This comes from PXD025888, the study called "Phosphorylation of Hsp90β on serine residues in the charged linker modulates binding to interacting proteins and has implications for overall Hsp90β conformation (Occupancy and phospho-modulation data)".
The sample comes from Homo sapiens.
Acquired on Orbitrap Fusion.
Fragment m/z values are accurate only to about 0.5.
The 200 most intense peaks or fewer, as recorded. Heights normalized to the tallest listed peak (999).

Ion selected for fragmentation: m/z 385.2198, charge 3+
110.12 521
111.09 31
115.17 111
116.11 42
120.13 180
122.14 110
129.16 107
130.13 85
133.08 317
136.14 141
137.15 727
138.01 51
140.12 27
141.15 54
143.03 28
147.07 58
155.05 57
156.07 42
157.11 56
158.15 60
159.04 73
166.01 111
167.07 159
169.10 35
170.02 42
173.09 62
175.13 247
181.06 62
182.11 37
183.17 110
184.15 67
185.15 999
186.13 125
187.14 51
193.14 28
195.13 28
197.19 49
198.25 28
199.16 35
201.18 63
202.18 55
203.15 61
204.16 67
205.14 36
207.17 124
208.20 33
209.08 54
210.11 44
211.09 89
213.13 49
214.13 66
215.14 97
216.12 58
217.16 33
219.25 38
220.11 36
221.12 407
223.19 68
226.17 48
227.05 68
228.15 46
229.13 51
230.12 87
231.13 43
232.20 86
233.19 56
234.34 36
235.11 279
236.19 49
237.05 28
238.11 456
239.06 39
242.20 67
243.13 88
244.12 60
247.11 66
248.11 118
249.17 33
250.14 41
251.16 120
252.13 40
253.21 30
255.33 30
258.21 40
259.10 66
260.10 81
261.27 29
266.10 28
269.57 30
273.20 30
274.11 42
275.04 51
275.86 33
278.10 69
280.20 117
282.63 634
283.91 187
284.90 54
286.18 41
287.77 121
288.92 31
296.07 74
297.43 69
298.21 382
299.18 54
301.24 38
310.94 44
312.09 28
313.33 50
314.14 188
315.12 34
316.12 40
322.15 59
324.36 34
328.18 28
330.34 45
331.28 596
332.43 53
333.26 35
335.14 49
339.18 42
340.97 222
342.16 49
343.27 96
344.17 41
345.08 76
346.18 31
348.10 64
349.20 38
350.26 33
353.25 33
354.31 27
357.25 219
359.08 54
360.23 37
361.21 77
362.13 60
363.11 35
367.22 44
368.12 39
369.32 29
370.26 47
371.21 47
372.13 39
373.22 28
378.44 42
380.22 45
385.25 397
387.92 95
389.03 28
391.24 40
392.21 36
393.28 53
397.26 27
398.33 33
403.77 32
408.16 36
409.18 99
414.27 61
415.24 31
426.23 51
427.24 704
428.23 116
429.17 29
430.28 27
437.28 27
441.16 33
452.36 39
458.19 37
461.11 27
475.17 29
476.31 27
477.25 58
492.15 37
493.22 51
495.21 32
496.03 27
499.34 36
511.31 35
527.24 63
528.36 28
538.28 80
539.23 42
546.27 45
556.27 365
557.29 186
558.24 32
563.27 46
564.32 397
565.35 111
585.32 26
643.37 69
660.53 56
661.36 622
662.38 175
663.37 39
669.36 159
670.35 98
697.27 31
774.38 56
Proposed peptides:
1. DQK[+8.0142]LPHLER[+10.0083] (confidence 99%)
Modified residues: a heavy SILAC label on K3 and a heavy SILAC label on R9
Formula: C37[13C]12H82N10[15N]6O15
Intensity explained: 33%
Bonds covered: 6 of 8
Protein match: Trifunctional purine biosynthetic protein adenosine-3 (GART, P22102)
Location: 596-604
Order not fixed by the main ion series: D1-K3
Fragment assignments: 185.15 is y1; 314.14 is y2; 427.24 is y3; 564.32 is y4; 282.63 is y4^2; 661.36 is y5; 331.28 is y5^2; 221.12 is y5^3; 387.92 is y6^2; 380.22 is b3; 167.07 is y1-H2O; 238.11 is b4-H2O^2; 110.12 is immonium H; 428.23 is y3 iso1; 565.35 is y4 iso1; 662.38 is y5 iso1